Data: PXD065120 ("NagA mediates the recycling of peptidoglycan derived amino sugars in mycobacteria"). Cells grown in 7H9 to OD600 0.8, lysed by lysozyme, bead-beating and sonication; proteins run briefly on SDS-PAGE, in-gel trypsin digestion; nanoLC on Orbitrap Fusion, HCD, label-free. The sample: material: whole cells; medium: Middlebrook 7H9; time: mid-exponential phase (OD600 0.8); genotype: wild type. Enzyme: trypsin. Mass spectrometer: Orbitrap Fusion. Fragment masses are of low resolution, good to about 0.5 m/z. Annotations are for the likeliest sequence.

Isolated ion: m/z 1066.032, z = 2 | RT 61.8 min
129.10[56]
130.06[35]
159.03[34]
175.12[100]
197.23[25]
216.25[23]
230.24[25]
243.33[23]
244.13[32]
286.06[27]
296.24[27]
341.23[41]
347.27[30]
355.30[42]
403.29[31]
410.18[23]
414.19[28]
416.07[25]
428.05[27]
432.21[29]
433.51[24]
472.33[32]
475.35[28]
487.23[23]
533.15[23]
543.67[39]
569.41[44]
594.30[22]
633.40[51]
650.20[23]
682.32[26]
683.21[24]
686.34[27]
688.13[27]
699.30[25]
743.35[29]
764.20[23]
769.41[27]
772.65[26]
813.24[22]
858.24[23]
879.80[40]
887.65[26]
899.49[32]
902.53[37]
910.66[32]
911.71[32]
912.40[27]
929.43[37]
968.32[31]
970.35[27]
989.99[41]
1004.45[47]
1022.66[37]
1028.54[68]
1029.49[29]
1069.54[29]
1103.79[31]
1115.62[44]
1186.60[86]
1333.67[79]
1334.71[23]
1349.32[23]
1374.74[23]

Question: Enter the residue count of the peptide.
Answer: It contains 20 residues.

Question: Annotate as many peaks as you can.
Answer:
  175.12 y1+
  475.35 y3+
  633.40 y5+
  1028.54 y9+
  1115.62 y10+
  1186.60 y11+
  594.30 y11++
  1333.67 y12+
  414.19 b4+
  699.30 b7+
  682.32 b7-NH3+
  1029.49 y9+ 13C
  1334.71 y12+ 13C

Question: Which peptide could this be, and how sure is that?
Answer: LNEGGEVVFASPNAISAYHR
Confidence in the match: confident

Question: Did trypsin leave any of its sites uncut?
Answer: No missed cleavages.

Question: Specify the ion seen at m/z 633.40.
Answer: mz=633.40; ion=y5+; description=the last 5 residues (SAYHR), charge 1+

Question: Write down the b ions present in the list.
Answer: b4 and b7.